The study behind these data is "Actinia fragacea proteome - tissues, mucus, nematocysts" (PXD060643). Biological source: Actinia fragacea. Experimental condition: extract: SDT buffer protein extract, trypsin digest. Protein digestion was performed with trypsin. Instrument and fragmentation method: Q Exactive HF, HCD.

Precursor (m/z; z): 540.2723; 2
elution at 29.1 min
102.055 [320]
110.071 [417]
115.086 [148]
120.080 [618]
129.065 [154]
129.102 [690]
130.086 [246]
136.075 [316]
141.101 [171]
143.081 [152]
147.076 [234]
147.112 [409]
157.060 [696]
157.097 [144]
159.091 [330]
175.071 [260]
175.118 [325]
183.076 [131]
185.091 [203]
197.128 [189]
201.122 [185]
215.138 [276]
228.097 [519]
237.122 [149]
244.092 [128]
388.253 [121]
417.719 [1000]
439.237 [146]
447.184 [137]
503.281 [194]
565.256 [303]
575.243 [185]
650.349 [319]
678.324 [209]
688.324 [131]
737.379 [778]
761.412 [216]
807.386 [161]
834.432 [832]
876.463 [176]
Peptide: SSAPSFDQIK, high
Mods: none
Elemental formula: C47H74N12O17
Calculated monoisotopic mass: 1078.5295 Da
Intensity explained: 64%
Bonds covered: 7 of 9
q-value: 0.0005
Protein: ATP-dependent Clp protease proteolytic subunit (LOC116299138, A0A6P8I8R2)
Stretches of unproven order: Q8-I9
Interpreted peaks:
102.055 [320] (unassigned)
110.071 [417] (unassigned)
115.086 [148] (unassigned)
120.080 [618] (Imm-F)
129.065 [154] (unassigned)
129.102 [690] (y1-H2O)
130.086 [246] (y1-NH3)
136.075 [316] (unassigned)
141.101 [171] (unassigned)
143.081 [152] (unassigned)
147.076 [234] (a2)
147.112 [409] (y1)
157.060 [696] (b2-H2O)
157.097 [144] (int(PS-CO))
159.091 [330] (unassigned)
175.071 [260] (b2)
175.118 [325] (unassigned)
183.076 [131] (unassigned)
185.091 [203] (int(PS))
197.128 [189] (unassigned)
201.122 [185] (unassigned)
215.138 [276] (unassigned)
228.097 [519] (b3-H2O)
237.122 [149] (unassigned)
244.092 [128] (int(DQ))
388.253 [121] (y3)
417.719 [1000] (y7++)
439.237 [146] (unassigned)
447.184 [137] (int(PSFD))
503.281 [194] (y4)
565.256 [303] (unassigned)
575.243 [185] (int(PSFDQ))
650.349 [319] (y5)
678.324 [209] (unassigned)
688.324 [131] (int(PSFDQI))
737.379 [778] (y6)
761.412 [216] (unassigned)
807.386 [161] (unassigned)
834.432 [832] (y7)
876.463 [176] (unassigned)